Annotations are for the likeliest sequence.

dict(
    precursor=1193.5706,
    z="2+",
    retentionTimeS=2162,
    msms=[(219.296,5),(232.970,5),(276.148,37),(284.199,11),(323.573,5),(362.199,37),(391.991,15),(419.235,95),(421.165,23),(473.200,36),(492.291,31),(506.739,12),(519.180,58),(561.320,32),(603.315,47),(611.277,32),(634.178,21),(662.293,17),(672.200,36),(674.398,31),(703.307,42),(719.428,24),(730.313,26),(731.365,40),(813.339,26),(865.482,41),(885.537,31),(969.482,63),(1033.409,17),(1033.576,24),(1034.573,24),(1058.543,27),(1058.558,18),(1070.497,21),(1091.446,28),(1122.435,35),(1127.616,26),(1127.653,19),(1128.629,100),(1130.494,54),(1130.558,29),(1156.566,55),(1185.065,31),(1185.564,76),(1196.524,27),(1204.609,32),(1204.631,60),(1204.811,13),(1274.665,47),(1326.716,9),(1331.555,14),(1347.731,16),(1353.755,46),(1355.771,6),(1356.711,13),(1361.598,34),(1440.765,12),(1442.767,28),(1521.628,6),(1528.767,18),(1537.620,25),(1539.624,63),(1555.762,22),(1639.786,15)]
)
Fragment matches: 276.148 is y2+ +EK, 561.320 is y5+ +ATL, 674.398 is y6+ +L, 1127.616 is y10+, 1440.765 is y13+ +SPE, 1555.762 is y14+ +D, 703.307 is b6+, 1033.409 is b9+ +QDS, 1130.494 is b10+ +P, 813.339 is b7-H2O+, 1185.065 is parent-NH3++, 1185.564 is parent-NH3++ 13C
Suggested sequence: EQM[+15.9949]IQGQDSPEPDQLLATLEK
Confidence: strong
Chemical formula: C100H164N26O39S
Calculated monoisotopic mass: 2385.1370 Da
Precursor mass error: -4.3 ppm
Source protein: Serine/threonine-protein phosphatase 6 regulatory subunit 1 (Ppp6r1, Q7TSI3)
Residues: 224-244
Residues the ladder does not order: E1-G6, P12-L15, A17-L19, E20-K21

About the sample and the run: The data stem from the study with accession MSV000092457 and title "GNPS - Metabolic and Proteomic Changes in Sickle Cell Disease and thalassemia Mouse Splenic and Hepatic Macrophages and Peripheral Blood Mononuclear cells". The sample was sourced from Mus musculus. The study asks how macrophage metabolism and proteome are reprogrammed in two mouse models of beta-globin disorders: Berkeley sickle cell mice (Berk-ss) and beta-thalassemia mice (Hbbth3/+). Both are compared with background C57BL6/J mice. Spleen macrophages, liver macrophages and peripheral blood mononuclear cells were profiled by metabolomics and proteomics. Cleavage enzyme: trypsin. Run on timsTOF Pro 2.